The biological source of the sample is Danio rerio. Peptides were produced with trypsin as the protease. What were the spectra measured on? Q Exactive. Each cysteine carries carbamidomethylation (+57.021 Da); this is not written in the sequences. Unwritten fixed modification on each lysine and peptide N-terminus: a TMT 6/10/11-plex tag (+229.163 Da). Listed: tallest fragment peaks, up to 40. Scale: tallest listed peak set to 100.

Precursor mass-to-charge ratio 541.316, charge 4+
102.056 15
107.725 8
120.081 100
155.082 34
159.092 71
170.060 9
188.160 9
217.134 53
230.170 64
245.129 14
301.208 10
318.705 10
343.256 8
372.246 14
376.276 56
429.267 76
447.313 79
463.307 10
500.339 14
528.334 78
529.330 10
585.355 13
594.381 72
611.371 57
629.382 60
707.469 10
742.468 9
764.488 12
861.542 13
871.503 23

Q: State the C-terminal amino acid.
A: It is lysine (K).

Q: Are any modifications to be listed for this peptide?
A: No modifications to list.

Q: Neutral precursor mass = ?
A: That works out to 2161.235 Da: (m/z − 1.00728) × 4.

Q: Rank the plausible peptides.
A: AAGVTIEPFWPGLFAK
Probability: 90%
Not ruled out: n/a

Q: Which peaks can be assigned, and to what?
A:
* 102.06 = immonium E
* 120.08 = immonium F
* 155.08 = internal-PG
* 159.09 = immonium W
* 217.13 = internal-PF-28
* 230.17 = intact tag
* 245.13 = internal-PF
* 301.21 = b1
* 372.25 = b2
* 376.28 = y1
* 429.27 = b3
* 447.31 = y2
* 500.34 = a4
* 528.33 = b4
* 594.38 = y3
* 611.37 = b5-18
* 629.38 = b5
* 707.47 = y4
* 742.47 = b6
* 764.49 = y5
* 861.54 = y6
* 871.50 = b7

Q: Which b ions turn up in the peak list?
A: b1, b2, b3, b4, b5, b6 and b7.